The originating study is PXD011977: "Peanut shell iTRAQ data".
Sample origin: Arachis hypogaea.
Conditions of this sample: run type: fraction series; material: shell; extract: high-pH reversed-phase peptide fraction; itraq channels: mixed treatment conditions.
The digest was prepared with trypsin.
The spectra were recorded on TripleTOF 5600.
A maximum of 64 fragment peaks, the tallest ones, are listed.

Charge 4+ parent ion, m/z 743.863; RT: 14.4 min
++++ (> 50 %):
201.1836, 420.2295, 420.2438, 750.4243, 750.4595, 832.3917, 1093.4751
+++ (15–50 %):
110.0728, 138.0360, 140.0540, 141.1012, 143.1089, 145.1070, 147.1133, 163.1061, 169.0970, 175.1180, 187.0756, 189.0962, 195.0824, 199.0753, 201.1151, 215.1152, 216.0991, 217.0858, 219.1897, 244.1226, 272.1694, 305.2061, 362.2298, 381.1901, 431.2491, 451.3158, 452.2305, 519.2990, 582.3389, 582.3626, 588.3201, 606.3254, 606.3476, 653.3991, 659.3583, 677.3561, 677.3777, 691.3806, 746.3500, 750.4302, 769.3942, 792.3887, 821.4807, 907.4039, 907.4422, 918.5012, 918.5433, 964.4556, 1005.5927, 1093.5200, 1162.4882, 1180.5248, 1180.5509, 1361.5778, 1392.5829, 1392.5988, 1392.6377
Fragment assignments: y1 +K[+304.2054] 451.32, y2 +M 582.36, y3 +A 653.40, y4 +P 750.46, y5 +A 821.48, y6 +P 918.54, b1 +[+304.2054]-D 420.24, b2 +V 519.30, b3 +S 606.35, b4 +A 677.38, b5 +N[+0.9840] 792.39, b6 +D 907.44, b7 +G 964.46, b8 +E 1093.48, b9 +S 1180.52, b3-H2O 588.32, b4-H2O 659.36, b11-H2O 1392.60
Proposed peptide: [+304.2054]-DVSAN[+0.9840]DGESETVAATSQSPAPAMK[+304.2054], 0.95
Matched intensity: 33% | Cleavages seen: 15 of 23 | Order taken from the database: E10-S18